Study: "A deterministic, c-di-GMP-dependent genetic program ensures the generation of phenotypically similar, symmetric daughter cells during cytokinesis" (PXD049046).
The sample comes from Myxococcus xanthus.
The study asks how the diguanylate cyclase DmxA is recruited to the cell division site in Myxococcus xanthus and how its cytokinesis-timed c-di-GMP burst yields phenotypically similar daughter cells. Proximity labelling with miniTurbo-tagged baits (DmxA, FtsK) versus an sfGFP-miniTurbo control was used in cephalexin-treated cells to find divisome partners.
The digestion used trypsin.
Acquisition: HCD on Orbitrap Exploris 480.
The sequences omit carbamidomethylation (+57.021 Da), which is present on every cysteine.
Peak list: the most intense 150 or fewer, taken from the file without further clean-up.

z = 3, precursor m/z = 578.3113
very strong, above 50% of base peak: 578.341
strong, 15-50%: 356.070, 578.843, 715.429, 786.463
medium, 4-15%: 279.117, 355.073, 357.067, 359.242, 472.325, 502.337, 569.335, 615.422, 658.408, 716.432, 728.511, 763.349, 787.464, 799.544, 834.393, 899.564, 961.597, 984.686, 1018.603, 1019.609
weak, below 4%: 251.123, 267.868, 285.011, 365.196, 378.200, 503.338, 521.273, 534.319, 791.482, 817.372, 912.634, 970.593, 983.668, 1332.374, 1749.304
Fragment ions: 359.242 = y3+ +LAR, 472.325 = y4+ +L, 658.408 = y5+ +W, 715.429 = y6+ +G, 786.463 = y7+ +A, 899.564 = y8+ +I, 970.593 = y9+ +A, 279.117 = b2+ +FM, 763.349 = b7+, 834.393 = b8+ +A, 817.372 = b8-NH3+, 251.123 = a2+, 716.432 = y6+ iso1, 787.464 = y7+ iso1
Possible sequences:
- FMVAANEAIAGWLLAR: secure, 99%
PTMs: none | Intensity explained: 31% | Backbone bonds with an ion: 8 of 15 | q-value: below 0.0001 | Precursor neutral mass: 1731.912 Da
Another precursor seems to contribute: ATALALLTLLR/2 at m/z 578.38, with 502.337 = y4+, 615.422 = y5+, 728.511 = y6+, 799.544 = y7+, 912.634 = y8+, 983.668 = y9+